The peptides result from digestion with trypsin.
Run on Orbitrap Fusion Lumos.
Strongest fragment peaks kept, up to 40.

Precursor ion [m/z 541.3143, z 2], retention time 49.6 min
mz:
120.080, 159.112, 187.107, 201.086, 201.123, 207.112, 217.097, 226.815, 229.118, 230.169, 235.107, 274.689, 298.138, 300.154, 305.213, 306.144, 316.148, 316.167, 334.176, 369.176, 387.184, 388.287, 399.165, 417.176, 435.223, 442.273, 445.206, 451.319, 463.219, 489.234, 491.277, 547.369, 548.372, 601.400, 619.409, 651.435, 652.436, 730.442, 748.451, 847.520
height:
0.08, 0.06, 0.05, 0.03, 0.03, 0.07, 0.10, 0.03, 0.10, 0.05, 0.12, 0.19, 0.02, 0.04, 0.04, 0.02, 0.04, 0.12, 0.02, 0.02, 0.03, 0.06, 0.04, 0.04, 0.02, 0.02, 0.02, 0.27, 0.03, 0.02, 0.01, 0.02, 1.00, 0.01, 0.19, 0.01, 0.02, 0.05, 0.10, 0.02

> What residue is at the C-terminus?
Residue: lysine (K).

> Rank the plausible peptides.
FSVEAPK[TMTpro] (confidence 99%)

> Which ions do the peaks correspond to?
451.319: y1
548.372: y2
619.409: y3
748.451: y4
847.520: y5
235.107: b2
334.176: b3
463.219: b4
601.400: y3-H2O
730.442: y4-H2O
217.097: b2-H2O
316.167: b3-H2O
445.206: b4-H2O
207.112: a2
435.223: a4
159.112: int. SV-CO
187.107: int. SV
201.086: int. EA
201.123: int. VE-CO
229.118: int. VE
298.138: int. EAP
300.154: int. VEA
316.148: int. SVE
387.184: int. SVEA
120.080: imm(F)
305.213: whole tag

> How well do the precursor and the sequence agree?
The deviation from the calculated m/z of 541.3143 is 0.0 ppm.

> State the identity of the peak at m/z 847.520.
m/z 847.520, ion y5, the last 5 residues (VEAPK), charge 1+.

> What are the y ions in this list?
y1, y2, y3, y4 and y5.